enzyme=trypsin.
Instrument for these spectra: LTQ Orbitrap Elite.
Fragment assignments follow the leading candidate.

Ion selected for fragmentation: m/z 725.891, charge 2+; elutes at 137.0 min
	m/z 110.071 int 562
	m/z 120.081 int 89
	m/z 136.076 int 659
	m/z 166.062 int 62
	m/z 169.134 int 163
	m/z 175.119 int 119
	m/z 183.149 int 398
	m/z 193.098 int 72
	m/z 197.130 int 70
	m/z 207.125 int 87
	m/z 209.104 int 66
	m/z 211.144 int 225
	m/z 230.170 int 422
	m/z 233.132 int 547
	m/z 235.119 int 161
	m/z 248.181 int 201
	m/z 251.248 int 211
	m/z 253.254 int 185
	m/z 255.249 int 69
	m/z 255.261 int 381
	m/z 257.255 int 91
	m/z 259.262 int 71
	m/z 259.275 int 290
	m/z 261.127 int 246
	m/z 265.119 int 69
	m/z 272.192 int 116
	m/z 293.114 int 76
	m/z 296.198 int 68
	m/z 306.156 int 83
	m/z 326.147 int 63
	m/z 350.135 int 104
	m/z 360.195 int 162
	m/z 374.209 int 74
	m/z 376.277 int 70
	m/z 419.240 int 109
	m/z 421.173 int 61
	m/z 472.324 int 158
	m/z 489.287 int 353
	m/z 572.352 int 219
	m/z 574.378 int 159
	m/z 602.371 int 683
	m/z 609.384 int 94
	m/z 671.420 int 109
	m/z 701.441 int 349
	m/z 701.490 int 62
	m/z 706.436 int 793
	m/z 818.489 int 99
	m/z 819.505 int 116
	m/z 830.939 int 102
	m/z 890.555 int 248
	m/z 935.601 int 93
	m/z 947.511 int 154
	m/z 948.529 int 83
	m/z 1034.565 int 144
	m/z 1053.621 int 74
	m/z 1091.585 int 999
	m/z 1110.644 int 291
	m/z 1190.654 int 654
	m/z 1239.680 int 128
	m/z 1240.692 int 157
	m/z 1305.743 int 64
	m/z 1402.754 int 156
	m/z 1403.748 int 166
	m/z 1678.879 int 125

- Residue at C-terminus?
  R, that is, arginine.

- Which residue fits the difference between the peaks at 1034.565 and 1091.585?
  Observed difference: 57.020. Matching residue: glycine (G). Residue mass: 57.021.

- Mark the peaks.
  y1 +R 175.119
y6 572.352
y7 +V 671.420
y8 +F 818.489
y10 +SE 1034.565
y11 +G 1091.585
y12 +V 1190.654
b2 +M[+15.9949]L 261.127
b3 +V 360.195
b2-CH4SO 197.130
b3-CH4SO 296.198
a2 233.132
internal GSEF 421.173
F immonium 120.081

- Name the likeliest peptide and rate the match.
  M[+15.9949]LVGSEFVGAVIGR
Match probability: 99%
Competing matches: none in contention

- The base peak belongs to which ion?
  It is y11 at m/z 1091.585: the last 11 residues (GSEFVGAVIGR), charge 1+.